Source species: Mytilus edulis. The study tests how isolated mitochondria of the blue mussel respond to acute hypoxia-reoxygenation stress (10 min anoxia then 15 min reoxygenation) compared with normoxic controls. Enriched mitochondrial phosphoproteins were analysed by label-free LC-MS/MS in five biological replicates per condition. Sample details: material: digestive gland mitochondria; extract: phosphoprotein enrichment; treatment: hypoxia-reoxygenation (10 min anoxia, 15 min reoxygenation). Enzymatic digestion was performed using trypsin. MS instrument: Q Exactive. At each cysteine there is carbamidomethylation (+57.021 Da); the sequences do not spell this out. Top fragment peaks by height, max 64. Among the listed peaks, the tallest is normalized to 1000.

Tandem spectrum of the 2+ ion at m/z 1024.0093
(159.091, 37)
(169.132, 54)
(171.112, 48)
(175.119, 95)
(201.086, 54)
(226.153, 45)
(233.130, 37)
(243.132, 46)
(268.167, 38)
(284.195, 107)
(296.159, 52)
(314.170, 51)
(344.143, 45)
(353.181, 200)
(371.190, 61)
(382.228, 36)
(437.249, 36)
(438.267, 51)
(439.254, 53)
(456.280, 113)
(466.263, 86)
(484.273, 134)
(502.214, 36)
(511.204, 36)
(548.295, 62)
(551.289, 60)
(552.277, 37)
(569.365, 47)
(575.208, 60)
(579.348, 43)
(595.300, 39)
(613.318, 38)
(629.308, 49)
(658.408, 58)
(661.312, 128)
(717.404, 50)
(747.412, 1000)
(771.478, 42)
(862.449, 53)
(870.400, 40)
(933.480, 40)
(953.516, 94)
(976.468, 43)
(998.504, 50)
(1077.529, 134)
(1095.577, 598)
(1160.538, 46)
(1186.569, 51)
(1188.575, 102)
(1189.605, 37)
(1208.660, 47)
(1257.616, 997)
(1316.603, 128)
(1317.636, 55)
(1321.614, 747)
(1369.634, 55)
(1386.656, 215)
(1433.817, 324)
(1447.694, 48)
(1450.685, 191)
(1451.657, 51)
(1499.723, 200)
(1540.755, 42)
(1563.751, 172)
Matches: {"EAIGLLEPM[Oxidation]TNDPVNYVR": "99%"}
Mods: oxidation on M9
Calculated monoisotopic mass: 2046.0092 Da
Bond coverage: 11 of 17
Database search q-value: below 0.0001
Organism: Mytilus edulis
Residues the ladder does not order: E1-A2, L6-E7, P8-M9, T10-N11, P13-V14, Y16-V17
Peak identities: 175.119 -> y(1), 437.249 -> y(3), 551.289 -> y(4), 747.412 -> y(6), 862.449 -> y(7), 1077.529 -> y(9), 1321.614 -> y(11), 661.312 -> y(11)(2+), 1563.751 -> y(13), 201.086 -> b(2), 314.170 -> b(3), 371.190 -> b(4), 484.273 -> b(5), 1257.616 -> y(11)-64, 629.308 -> y(11)-64(2+), 1386.656 -> y(12)-64, 296.159 -> b(3)-18, 353.181 -> b(4)-18, 466.263 -> b(5)-18, 579.348 -> b(6)-18, 456.280 -> a(5), 171.112 -> int IG, 243.132 -> int LE, 284.195 -> int IGL, 575.208 -> int PM[Oxidation]TND